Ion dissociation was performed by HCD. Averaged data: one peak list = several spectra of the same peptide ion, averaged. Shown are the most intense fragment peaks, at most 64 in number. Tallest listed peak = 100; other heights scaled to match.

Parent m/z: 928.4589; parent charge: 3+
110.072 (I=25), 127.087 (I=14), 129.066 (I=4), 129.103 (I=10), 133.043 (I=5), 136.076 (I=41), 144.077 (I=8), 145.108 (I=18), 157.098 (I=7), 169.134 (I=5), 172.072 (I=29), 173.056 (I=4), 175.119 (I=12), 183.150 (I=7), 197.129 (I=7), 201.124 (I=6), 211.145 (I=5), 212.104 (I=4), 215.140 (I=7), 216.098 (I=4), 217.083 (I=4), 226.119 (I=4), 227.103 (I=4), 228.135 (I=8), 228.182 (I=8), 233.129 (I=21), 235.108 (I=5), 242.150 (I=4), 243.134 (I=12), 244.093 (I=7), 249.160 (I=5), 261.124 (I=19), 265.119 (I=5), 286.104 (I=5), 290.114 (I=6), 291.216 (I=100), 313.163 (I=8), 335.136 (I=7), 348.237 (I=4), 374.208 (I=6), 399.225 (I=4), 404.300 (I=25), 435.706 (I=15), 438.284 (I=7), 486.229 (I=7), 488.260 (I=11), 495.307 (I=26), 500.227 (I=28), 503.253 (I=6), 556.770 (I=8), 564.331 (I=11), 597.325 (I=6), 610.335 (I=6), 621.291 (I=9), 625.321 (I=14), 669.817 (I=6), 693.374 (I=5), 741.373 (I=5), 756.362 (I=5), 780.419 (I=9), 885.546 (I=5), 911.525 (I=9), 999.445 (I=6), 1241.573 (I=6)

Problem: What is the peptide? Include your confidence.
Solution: [+144.1021]-NTQHMNELEPYLELFSEC[+57.0215]IK[+144.1021]
Chance of being right: 99%

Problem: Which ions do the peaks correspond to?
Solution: 110.07 [Imm-H], 133.04 [Imm-C(cam)], 136.08 [Imm-Y], 145.11 [whole tag], 215.14 [internal EL-CO], 216.10 [internal NE-CO], 217.08 [internal SE], 227.10 [internal EP], 233.13 [internal PY-CO], 235.11 [internal FS], 243.13 [internal EL], 244.09 [internal NE], 261.12 [internal PY], 291.22 [y_1], 313.16 [b_4^2+], 374.21 [internal PYL], 404.30 [y_2], 435.71 [b_6^2+], 488.26 [b_3], 500.23 [b_7^2+], 503.25 [internal LEPY], 556.77 [b_8^2+], 564.33 [y_3], 597.33 [a_4], 621.29 [b_9^2+], 625.32 [b_4], 669.82 [b_10^2+], 693.37 [y_4], 756.36 [b_5], 999.45 [b_7], 1241.57 [b_9]

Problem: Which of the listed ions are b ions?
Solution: b3, b4, b5, b6, b7, b8, b9 and b10.

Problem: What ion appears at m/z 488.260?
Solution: m/z: 488.260 | Ion: b_3 | Description: the first 3 residues (NTQ), charge 1+